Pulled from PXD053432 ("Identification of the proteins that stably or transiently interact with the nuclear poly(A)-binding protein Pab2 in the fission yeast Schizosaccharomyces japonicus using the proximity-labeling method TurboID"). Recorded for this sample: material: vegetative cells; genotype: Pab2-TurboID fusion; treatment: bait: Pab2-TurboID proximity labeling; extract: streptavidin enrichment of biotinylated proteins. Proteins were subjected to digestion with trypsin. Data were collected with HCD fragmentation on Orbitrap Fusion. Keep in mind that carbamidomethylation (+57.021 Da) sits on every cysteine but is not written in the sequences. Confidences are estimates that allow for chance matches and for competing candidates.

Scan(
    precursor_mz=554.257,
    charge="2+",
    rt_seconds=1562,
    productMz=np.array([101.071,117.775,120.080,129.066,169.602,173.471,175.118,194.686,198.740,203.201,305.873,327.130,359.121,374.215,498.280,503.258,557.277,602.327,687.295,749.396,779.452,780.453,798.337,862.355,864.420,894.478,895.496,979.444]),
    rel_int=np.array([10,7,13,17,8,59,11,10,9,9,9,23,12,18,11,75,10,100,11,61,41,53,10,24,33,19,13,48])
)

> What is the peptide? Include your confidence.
{"GADDFVEQAR": "very strong, 99%"}

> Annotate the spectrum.
175.12: y(1), 374.22: y(3), 503.26: y(4), 602.33: y(5), 749.40: y(6), 864.42: y(7), 979.44: y(8), 129.07: b(2), 359.12: b(4), 862.36: b(8), 101.07: a(2), 120.08: imm. F